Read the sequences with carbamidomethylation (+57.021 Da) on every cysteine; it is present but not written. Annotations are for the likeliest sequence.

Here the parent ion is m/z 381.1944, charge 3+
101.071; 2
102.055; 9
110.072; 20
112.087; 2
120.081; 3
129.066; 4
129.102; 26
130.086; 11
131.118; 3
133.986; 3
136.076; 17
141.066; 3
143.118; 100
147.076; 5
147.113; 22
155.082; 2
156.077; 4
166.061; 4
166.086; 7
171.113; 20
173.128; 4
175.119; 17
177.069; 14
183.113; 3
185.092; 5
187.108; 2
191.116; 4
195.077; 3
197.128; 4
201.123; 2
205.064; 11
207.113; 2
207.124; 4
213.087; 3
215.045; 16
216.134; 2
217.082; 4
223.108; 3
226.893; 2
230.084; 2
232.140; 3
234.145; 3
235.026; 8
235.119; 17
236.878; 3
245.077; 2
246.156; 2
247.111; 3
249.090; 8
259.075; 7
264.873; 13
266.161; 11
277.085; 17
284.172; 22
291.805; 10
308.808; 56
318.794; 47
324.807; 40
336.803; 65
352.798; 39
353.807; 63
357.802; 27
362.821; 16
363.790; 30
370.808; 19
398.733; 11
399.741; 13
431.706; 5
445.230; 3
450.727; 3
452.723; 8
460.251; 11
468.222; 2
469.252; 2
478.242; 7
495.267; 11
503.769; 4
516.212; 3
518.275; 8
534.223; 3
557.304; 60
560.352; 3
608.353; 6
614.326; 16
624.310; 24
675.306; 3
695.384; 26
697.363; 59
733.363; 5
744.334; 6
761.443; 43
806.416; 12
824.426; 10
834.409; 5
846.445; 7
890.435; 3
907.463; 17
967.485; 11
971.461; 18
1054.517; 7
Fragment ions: 147.113 [y1]; 284.172 [y2]; 191.116 [y3^2]; 495.267 [y4]; 608.353 [y5]; 695.384 [y6]; 824.426 [y7]; 971.461 [y8]; 171.113 [b2]; 534.223 [b5]; 129.102 [y1-H2O]; 130.086 [y1-NH3]; 266.161 [y2-H2O]; 478.242 [y4-NH3]; 806.416 [y7-H2O]; 907.463 [y8-CH4SO]; 516.212 [b5-H2O]; 143.118 [a2]; 102.055 [imm. E]; 110.072 [imm. H]
Top hit: AVM[Oxidation]ESINPHK [confident]
Mods: oxidation on M3 | Chemical formula: C48H80N14O16S | Bond coverage: 8 of 9 | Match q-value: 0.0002 | Protein match: Elongator complex protein 1 (ELP1, O95163) | Residues: 825-834 | Species: Homo sapiens | Observed mass: 1140.561 Da | Residues whose order the peaks leave open: A1-V2

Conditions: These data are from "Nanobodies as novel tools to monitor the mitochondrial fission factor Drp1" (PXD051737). The sample under study is from Homo sapiens. Sample details: strain: HEK293; material: cell lysate pull-down (bound fraction); extract: nanotrap immunoprecipitation. Digestion was done with trypsin. Note that the instrument was Q Exactive HF. Fragment peaks have been charge-reduced to 1+ wherever their charge could be determined.